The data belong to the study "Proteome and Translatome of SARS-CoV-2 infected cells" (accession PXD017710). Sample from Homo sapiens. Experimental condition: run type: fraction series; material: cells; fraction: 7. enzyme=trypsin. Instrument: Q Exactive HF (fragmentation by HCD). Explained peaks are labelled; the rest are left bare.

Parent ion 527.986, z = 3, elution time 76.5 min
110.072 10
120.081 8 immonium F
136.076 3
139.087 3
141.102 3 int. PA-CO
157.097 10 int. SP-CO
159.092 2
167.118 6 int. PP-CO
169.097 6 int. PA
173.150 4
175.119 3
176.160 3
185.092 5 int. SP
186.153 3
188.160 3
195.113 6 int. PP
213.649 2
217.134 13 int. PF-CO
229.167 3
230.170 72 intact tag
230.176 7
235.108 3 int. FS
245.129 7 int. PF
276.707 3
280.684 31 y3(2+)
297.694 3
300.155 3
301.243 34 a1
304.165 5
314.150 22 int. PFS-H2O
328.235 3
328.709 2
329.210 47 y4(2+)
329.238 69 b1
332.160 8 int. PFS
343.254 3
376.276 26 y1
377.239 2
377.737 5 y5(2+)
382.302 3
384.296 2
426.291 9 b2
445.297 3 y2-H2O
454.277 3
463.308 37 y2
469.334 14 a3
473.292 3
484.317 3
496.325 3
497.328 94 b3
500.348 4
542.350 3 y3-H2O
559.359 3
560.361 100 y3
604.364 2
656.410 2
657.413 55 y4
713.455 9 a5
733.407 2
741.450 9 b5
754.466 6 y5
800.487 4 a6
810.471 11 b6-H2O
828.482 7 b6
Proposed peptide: [+229.1629]-VPAPFSPPPSK[+229.1629]
Reliability: confident
Modifications: a TMT 6/10/11-plex tag on the N-terminus and a TMT 6/10/11-plex tag on K11
Explained intensity: 88%
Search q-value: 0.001
Protein: NHS-like protein 3 (NHSL3, Q9P206)
Residues: 607-617
Protein's organism: Homo sapiens
Measured neutral mass: 1580.936 Da